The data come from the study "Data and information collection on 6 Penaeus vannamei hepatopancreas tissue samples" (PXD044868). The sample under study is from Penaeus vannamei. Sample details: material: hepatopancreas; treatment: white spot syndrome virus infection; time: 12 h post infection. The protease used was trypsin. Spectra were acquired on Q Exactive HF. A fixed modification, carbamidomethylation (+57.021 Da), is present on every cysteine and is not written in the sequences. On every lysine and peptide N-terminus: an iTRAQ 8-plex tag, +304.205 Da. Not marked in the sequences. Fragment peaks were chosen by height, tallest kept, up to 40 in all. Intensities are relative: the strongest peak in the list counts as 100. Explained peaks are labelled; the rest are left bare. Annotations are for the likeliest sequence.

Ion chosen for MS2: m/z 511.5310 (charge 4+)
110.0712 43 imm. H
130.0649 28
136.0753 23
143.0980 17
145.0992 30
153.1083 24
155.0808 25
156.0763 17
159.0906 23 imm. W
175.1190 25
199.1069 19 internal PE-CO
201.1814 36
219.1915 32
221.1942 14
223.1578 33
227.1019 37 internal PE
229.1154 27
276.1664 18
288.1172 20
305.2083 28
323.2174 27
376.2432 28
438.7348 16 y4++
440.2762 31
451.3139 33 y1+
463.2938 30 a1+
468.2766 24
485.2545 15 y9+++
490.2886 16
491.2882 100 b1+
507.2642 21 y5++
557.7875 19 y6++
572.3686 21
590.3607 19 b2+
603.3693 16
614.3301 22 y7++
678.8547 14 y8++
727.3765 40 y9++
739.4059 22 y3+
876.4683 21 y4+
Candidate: WVPEITHHCQK
Confidence: 99%
Modifications: only the fixed ones
Precursor error: -1.6 ppm
Matched intensity: 47%
Backbone bonds with an ion: 9 of 10